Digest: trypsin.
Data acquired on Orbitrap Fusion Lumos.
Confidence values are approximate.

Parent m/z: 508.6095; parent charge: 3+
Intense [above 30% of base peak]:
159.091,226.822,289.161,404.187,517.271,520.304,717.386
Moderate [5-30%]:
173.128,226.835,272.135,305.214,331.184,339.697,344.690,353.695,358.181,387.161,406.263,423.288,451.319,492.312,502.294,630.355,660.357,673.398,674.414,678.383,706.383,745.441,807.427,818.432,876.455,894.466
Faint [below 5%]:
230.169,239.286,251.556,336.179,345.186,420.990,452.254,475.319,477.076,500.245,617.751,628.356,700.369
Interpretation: [TMTpro]-TNWTSLLN[Deamidated]GGR, 99%
Mods: a TMTpro tag on the N-terminus and deamidation on N8 | Elemental formula: C60[13C]7H107N17[15N]2O21 | Precursor mass error: +0.1 ppm | Precursor neutral mass: 1522.807 Da
Identified fragments: y3 at 289.161, y4 at 404.187, y5 at 517.271, y6 at 630.355, y7 at 717.386, y8 at 818.432, b1 at 406.263, b2 at 520.304, b3 at 706.383, b4 at 807.427, b5 at 894.466, y3-NH3 at 272.135, y4-NH3 at 387.161, y5-NH3 at 500.245, b2-H2O at 502.294, b5-H2O at 876.455, a2 at 492.312, a3 at 678.383, imm W at 159.091, whole tag at 305.214